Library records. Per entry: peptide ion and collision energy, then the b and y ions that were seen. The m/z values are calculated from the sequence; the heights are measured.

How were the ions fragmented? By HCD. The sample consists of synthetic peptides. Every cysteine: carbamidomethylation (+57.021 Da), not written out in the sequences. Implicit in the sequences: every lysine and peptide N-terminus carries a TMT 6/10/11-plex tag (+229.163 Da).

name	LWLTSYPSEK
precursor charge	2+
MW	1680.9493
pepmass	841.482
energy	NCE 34
ProductMz   rel_int Annotation
  343.254        85      b(1)
  376.276        37      y(1)
  505.318         7      y(2)
  529.334        54      b(2)
  592.350         5      y(3)
  642.418        38      b(3)
  689.403       100      y(4)
  743.465        21      b(4)
  830.497        23      b(5)
  852.466        22      y(5)
  939.498        22      y(6)
  993.561        16      b(6)
 1040.546        26      y(7)
 1153.630        14      y(8)
 1306.688         3      b(9)
 1339.710        13      y(9)

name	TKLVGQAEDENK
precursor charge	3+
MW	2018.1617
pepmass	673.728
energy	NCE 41
ProductMz   rel_int Annotation
  331.218        21      b(1)
  344.742        63    b(2)++
  376.276        58      y(1)
  401.284       100    b(3)++
  450.818        67    b(4)++
  479.328        47    b(5)++
  490.319        64      y(2)
  543.358        97    b(6)++
  578.876        34    b(7)++
  619.361        73      y(3)
  643.398        25    b(8)++
  666.354         3   y(10)++
  688.476        25      b(2)
  700.911        54    b(9)++
  734.388        54      y(4)
  765.432        10   b(10)++
  801.560        31      b(3)
  822.454         8   b(11)++
  844.983         8   y(11)++
  863.431        34      y(5)
  900.628        23      b(4)
  934.468        37      y(6)
  957.650        17      b(5)
 1062.526         7      y(7)
 1085.708        15      b(6)
 1119.548        46      y(8)
 1156.745         8      b(7)
 1218.616        14      y(9)
 1285.788         5      b(8)
 1331.700         7     y(10)
 1400.815        10      b(9)

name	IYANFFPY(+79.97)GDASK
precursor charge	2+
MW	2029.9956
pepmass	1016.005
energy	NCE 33
ProductMz   rel_int Annotation
  343.254        59      b(1)
  376.276        38      y(1)
  463.308        21      y(2)
  506.318        44      b(2)
  523.742         7    y(7)++
  534.345        81      y(3)
  577.355        43      b(3)
  649.372         9      y(4)
  691.398        45      b(4)
  706.393        13      y(5)
  838.466        72      b(5)
  985.534        85      b(6)
 1046.476       100      y(7)
 1193.544        35      y(8)
 1340.613        13      y(9)
 1454.656        11     y(10)
 1497.665        15     b(10)
 1525.693         8     y(11)
 1688.756        14     y(12)

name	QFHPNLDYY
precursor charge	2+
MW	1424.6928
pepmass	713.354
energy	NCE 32
ProductMz   rel_int Annotation
  182.081         2      y(1)
  345.145         5      y(2)
  358.229        13      b(1)
  370.208         3    b(4)++
  427.230        54    b(5)++
  483.772        16    b(6)++
  505.297        37      b(2)
  541.285        97    b(7)++
  622.817         9    b(8)++
  642.356       100      b(3)
  784.351         7      y(6)
  853.452         5      b(5)
  966.536         1      b(6)
 1081.563         6      b(7)

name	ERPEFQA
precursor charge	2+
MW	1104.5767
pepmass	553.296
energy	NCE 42
ProductMz   rel_int Annotation
  218.114        12      y(2)
  359.213        33      b(1)
  365.182         9      y(3)
  371.208       100    b(4)++
  444.742        17    b(5)++
  508.772        28    b(6)++
  515.314        12      b(2)
  591.277        16      y(5)
  741.409        22      b(4)
  747.378        14      y(6)

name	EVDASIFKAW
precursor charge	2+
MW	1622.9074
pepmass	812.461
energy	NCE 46
ProductMz   rel_int Annotation
  359.213        68      b(1)
  458.281        19      b(2)
  573.308       100      b(3)
  633.392        11      y(3)
  644.345        44      b(4)
  731.377        85      b(5)
  780.461        16      y(4)
  844.461        26      b(6)
  991.530        14      b(7)

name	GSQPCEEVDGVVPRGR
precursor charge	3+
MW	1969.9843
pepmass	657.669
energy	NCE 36
ProductMz   rel_int Annotation
  175.119         6      y(1)
  232.140         5      y(2)
  243.151        10    y(4)++
  287.192         3      b(1)
  292.685         5    y(5)++
  342.219         1    y(6)++
  370.730       100    y(7)++
  374.224         8      b(2)
  428.243         4    y(8)++
  477.778        10    y(9)++
  485.294        12      y(4)
  502.282        64      b(3)
  542.299         5   y(10)++
  584.363        13      y(5)
  599.335         2      b(4)
  606.820         2   y(11)++
  683.431         2      y(6)
  735.362         8   y(13)++
  740.453        18      y(7)
  759.366         9      b(5)
  855.480         9      y(8)
  870.433         2   b(14)++
  888.408        13      b(6)
  898.944         4   b(15)++
  954.548         3      y(9)
 1017.451        17      b(7)
 1083.591         2     y(10)
 1116.519         2      b(8)
 1212.633         1     y(11)
 1231.546        22      b(9)
 1288.568         4     b(10)
 1387.636         2     b(11)

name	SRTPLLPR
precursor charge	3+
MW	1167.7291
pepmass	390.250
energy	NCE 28
ProductMz   rel_int Annotation
  136.589         2    y(2)++
  175.119        46      y(1)
  193.132         2    y(3)++
  237.155        71    b(2)++
  272.172        65      y(2)
  287.679        24    b(3)++
  298.200        29    y(5)++
  317.202         9      b(1)
  336.206         2    b(4)++
  348.724         2    y(6)++
  385.256        69      y(3)
  392.748        46    b(5)++
  426.774         4    y(7)++
  449.290        74    b(6)++
  497.816        13    b(7)++
  498.340        54      y(4)
  595.393       100      y(5)
  696.440        20      y(6)
  784.488        10      b(5)
  897.572         3      b(6)